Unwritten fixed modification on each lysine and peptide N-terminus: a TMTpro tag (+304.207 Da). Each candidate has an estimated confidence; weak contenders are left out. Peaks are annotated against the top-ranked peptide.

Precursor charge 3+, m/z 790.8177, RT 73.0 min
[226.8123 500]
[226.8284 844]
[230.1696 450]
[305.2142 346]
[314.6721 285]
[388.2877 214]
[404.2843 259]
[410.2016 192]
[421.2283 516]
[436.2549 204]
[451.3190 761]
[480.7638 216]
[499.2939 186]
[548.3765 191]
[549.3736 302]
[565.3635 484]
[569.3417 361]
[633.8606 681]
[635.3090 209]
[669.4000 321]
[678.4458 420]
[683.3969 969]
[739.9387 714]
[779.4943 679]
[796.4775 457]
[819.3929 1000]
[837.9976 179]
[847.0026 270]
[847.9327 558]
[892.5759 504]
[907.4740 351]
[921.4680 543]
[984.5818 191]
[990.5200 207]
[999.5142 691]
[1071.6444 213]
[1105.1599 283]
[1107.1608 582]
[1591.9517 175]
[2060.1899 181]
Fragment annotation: y1 = 451.3190 | y2 = 565.3635 | y3 = 678.4458 | y4 = 779.4943 | y5 = 892.5759 | b1 = 404.2843 | b5++ = 569.3417 | b6++ = 633.8606 | b7++ = 683.3969 | b8++ = 739.9387 | b9 = 1591.9517 | b9++ = 796.4775 | b10++ = 847.0026 | b10-H2O++ = 837.9976 | intact tag = 305.2142
Hits:
* VQ[Deamidated]GKDEVILTLNK (highly likely, 95%)
Precursor error: -1.6 ppm
Share of listed intensity explained: 43%
Bond coverage: 9 of 12
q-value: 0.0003

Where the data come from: Protein cleavage by trypsin. The measurements were made on Orbitrap Fusion Lumos.